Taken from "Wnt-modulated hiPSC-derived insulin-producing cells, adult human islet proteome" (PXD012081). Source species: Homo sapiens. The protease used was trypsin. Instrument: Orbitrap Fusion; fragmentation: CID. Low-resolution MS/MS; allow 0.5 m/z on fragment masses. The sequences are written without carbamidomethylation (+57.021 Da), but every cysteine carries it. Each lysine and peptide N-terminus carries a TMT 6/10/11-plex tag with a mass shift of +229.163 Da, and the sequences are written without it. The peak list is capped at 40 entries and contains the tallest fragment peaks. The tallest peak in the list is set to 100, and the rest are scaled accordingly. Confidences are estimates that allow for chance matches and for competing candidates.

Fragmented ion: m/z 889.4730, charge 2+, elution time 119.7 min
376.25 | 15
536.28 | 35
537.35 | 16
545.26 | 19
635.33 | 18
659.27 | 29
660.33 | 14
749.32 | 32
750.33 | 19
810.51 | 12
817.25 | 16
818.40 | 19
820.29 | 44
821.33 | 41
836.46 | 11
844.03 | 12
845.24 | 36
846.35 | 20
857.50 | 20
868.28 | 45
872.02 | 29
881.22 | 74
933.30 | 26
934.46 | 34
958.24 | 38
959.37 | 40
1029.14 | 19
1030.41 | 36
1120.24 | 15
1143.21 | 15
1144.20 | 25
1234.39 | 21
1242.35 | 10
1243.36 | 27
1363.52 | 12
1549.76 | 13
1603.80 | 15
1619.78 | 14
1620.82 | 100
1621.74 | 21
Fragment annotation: y1 +K = 376.25 | y2 +C = 536.28 | y3 +V = 635.33 | y4 +N = 749.32 | y5 +A = 820.29 | y6 +L = 933.30 | b3 +GEE = 545.26 | b4 +N = 659.27 | b5 +W = 845.24 | b6 +L = 958.24 | b7 +A = 1029.14 | b8 +N = 1143.21 | b9 +V = 1242.35 | a5 = 817.25 | precursor-NH3++ = 881.22 | y2 iso1 = 537.35 | b4 iso1 = 660.33 | y4 iso1 = 750.33 | b5 iso1 = 846.35
Ranking:
#1 GEENWLANVCK 0.99
Modified residues: only the fixed ones
Chemical formula: C72[13C]8H126N18[15N]2O23S
Mass error: +4.5 ppm
Matched intensity: 47%
Precursor neutral mass: 1776.931 Da
Residues the ladder does not order: G1-E3